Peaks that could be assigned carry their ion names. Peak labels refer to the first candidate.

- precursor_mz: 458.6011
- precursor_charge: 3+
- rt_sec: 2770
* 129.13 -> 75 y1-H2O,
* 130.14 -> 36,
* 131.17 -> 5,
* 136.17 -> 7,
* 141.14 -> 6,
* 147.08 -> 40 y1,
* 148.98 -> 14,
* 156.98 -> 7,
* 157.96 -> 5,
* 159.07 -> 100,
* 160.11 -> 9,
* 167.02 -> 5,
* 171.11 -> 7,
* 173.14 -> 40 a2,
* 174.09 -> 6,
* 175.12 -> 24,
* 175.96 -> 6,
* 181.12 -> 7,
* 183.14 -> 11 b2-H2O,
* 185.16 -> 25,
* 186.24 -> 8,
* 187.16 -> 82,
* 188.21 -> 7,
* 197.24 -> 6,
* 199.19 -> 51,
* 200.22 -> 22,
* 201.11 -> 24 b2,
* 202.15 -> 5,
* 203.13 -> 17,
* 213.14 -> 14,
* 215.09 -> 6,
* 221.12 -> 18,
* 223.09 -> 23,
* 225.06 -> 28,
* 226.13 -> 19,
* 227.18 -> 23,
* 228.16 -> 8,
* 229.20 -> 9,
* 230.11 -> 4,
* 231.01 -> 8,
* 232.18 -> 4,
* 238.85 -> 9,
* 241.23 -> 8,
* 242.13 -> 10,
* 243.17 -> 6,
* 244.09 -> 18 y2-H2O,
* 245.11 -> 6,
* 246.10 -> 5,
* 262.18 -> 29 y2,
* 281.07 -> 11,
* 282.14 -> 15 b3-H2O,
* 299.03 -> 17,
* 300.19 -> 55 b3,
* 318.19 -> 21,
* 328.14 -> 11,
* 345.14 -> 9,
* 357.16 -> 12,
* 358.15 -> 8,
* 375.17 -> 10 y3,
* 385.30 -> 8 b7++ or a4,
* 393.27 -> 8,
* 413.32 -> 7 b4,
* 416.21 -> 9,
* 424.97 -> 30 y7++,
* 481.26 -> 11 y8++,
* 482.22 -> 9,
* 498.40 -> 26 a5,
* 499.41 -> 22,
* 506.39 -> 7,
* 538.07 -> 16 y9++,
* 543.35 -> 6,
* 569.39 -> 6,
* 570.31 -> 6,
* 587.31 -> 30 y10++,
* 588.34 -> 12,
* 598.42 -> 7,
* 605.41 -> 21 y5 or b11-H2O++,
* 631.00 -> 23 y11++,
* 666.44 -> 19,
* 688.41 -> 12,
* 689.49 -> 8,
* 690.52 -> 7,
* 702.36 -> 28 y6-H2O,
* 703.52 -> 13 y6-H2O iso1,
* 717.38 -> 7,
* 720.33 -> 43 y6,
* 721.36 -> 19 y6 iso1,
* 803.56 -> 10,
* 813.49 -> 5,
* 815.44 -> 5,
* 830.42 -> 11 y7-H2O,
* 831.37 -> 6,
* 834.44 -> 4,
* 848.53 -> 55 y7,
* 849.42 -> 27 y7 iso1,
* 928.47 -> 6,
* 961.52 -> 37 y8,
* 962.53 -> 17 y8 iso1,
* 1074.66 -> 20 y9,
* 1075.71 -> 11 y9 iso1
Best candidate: ISVLIKDTELDK (0.99)
Molecular formula: C61H108N14O21
Theoretical neutral mass: 1372.7813 Da
Mass error: +0.1 ppm
Source protein: Aspartokinase (ask, I7GFK4)
Organism: Mycolicibacterium smegmatis
Observed mass: 1372.781 Da

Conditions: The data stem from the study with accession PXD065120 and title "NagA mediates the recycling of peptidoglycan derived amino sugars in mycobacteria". The biological source of the sample is Mycolicibacterium smegmatis. Conditions of this sample: material: whole cells; medium: Middlebrook 7H9; time: mid-exponential phase (OD600 0.8); genotype: wild type. The peptides come from proteins digested with trypsin. Instrument: Orbitrap Fusion. Fragments were measured at unit resolution, so match them within 0.5 m/z.